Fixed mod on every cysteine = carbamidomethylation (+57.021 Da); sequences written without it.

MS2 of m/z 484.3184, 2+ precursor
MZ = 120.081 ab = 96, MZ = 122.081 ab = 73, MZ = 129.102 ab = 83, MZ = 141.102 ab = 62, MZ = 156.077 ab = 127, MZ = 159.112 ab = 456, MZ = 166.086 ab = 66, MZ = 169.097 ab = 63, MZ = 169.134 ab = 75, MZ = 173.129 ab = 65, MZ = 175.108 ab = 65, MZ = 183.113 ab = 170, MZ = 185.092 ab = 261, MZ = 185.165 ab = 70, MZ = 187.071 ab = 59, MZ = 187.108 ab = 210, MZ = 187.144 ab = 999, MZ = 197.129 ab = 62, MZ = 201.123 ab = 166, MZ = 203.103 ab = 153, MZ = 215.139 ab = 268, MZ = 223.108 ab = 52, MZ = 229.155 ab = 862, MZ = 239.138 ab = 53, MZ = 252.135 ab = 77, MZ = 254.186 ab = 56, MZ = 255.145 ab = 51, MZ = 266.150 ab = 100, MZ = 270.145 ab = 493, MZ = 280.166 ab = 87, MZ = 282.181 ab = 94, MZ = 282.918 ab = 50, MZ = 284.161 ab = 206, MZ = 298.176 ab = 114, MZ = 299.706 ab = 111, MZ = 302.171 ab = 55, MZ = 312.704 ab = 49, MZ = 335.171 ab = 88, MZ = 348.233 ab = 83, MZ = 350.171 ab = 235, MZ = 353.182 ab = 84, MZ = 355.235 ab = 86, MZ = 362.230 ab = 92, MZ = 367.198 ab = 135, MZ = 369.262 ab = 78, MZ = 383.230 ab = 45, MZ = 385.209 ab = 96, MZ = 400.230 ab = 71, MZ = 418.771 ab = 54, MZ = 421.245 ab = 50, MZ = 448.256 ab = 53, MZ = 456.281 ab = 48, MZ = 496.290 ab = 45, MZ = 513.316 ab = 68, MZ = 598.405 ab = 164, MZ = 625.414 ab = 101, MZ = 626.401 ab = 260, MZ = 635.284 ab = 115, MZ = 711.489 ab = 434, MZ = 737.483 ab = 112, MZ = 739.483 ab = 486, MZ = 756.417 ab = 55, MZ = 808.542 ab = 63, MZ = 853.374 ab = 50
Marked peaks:
m/z 229.16: y_2
m/z 400.23: b_3
m/z 513.32: b_4
m/z 626.40: b_5
m/z 739.48: b_6
m/z 418.77: b_7++
m/z 496.29: b_4-NH3
m/z 598.41: a_5
m/z 711.49: a_6
Ranked matches:
  KDRIILPL [80%]
  KLRDLLPL [15%]
The evidence is split between these peptides.
Observed mass: 966.622 Da

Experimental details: Origin (species): Caenorhabditis elegans. Sample conditions: strain: syp-4::ha(ie29); gfp::cosa-1(meIs8); genotype: HA-tagged SYP-4, GFP-tagged COSA-1; material: meiotic nuclei from germline; time: young adult (48 hours after L1); medium: peptone-enriched nematode growth medium with E. coli OP50; treatment: bait: anti-HA antibody (SYP-4::HA); extract: anti-HA immunoprecipitation, in-gel digestion. Digestion: chymotrypsin.